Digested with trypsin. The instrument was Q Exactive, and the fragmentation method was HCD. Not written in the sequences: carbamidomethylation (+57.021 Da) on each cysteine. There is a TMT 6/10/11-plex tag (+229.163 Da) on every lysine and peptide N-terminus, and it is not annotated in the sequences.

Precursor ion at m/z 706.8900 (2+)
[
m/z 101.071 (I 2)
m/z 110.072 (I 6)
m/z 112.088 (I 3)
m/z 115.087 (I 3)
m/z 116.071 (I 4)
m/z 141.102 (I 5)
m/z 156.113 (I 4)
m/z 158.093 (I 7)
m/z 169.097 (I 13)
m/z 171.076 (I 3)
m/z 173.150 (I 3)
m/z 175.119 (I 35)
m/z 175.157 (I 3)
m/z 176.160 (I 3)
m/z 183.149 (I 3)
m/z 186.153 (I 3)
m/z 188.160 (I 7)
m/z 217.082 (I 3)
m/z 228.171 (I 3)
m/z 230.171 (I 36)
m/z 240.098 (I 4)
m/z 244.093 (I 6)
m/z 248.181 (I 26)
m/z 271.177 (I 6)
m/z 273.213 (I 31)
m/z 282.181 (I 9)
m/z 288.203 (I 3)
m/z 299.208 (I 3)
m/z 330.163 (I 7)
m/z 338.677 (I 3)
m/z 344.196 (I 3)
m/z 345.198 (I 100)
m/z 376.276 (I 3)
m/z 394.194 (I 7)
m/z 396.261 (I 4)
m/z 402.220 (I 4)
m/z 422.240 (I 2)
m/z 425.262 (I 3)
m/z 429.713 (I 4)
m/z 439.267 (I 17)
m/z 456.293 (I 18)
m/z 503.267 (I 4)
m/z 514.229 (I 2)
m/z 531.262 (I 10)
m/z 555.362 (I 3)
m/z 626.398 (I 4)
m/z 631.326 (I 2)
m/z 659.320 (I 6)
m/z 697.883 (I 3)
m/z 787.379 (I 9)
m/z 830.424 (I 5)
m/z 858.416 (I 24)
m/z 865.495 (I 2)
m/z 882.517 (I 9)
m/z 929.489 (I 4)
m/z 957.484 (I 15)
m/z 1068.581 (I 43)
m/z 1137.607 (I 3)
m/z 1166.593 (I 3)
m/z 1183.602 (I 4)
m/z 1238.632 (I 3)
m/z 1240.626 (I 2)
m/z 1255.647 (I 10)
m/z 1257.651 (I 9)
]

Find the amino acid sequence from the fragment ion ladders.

The precursor ion (m/z 706.8900, charge 2+) has a neutral mass of 1411.765 Da.

y ions read from the C-terminal end; the starting point is water plus a proton (19.018):
y1 175.119: +156.101 = R
y2 288.203: +113.084 = L/I
y4 456.293: +168.090 = a mass that would fit A + P
y5 555.362: +99.069 = V
y6 626.398: +71.036 = A
y8 882.517: +256.119 = maybe Q + Q
y? 1068.581: +186.064 = a mass that would fit W, or A + D, or E + G
MH+ - last y ion: 344.19 = maybe D, after taking off the terminal +229.16

The b series is read from the N-terminus and starts from a proton (1.007):
b1 345.198: +344.191 = maybe D, after taking off the terminal +229.16
b2 402.220: +57.022 = G
b3 531.262: +129.042 = E
b4 659.320: +128.058 = Q
b5 787.379: +128.059 = Q
b6 858.416: +71.037 = A
b7 957.484: +99.068 = V

The steps fix {344.191}GEQQAV{168.090}LR, where a mass stands for residues that they leave open. Mass does not tell L from I, so L stands for either.

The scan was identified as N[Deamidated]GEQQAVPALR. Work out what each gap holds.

344.191 = [TMT6plex]-N[Deamidated] (calculated 344.190)
168.090 = PA (calculated 168.090)
The whole peptide comes to 1411.762 Da, against 1411.765 measured.

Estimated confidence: 99%
Assignments:
345.198,b1
1068.581,y10
230.171,intact tag
175.119,y1
858.416,b6
456.293,y4
439.267,y4-NH3
957.484,b7
169.097,int PA
531.262,b3
787.379,b5
882.517,y8
282.181,int PAL
158.093,y1-NH3
659.320,b4
271.177,y2-NH3
830.424,a6
141.102,int PA-CO
929.489,a7
402.220,b2
503.267,a3
626.398,y6
112.088,Imm-R-NH3
288.203,y2
555.362,y5
697.883,precursor-H2O^2
101.071,Imm-Q
631.326,a4
865.495,y8-NH3